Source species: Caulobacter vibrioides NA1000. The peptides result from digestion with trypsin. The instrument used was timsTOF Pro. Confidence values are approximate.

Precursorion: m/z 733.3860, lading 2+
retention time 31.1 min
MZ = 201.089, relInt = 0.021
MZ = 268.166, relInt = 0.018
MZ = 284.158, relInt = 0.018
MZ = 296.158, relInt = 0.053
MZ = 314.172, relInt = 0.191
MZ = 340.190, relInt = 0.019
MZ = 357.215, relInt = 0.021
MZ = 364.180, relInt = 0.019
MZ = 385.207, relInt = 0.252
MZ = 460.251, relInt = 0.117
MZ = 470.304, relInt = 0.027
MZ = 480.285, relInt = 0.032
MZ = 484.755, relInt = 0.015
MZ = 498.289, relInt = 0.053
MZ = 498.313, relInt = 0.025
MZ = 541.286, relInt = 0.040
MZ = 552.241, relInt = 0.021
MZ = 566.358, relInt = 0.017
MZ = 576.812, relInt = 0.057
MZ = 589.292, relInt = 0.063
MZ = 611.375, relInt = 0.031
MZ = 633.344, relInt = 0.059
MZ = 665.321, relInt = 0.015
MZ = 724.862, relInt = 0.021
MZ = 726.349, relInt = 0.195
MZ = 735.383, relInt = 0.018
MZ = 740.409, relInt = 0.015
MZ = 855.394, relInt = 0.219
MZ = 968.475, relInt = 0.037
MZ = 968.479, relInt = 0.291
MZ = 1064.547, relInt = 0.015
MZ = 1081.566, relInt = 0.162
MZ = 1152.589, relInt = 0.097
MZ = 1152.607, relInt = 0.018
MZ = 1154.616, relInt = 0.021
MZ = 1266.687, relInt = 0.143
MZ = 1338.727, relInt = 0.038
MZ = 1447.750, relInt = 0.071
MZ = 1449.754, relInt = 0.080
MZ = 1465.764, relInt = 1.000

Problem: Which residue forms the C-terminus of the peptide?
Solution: Arginine [R].

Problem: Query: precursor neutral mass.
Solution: 1464.757 Da, the result of (m/z minus 1.00728) times 2.

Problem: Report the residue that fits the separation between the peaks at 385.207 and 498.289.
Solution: The step is 113.082; leucine or isoleucine (L/I) has residue mass 113.084 and matches it.

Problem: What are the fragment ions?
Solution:
  460.251 y4
  589.292 y5 +E
  726.349 y6 +H
  855.394 y7 +E
  968.479 y8 +I
  1081.566 y9 +I
  541.286 y9^2
  1152.607 y10 +A
  576.812 y10^2
  633.344 y11^2 +L
  201.089 b2 +EA
  314.172 b3 +L
  385.207 b4 +A
  498.289 b5 +I
  611.375 b6 +I
  740.409 b7 +E
  1064.547 y9-NH3
  296.158 b3-H2O
  480.285 b5-H2O
  357.215 a4
  724.862 parent-NH3^2
  1465.764 parent

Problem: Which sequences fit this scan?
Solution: EALAIIEHEGVER
Confidence: firm, 99%

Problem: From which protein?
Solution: TetR-family transcriptional regulator (CCNA_02424, A0A0H3C918), residues 15 to 27.

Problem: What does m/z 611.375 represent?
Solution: Assignment for m/z 611.375: b6, i.e. the first 6 residues (EALAII), charge 1+.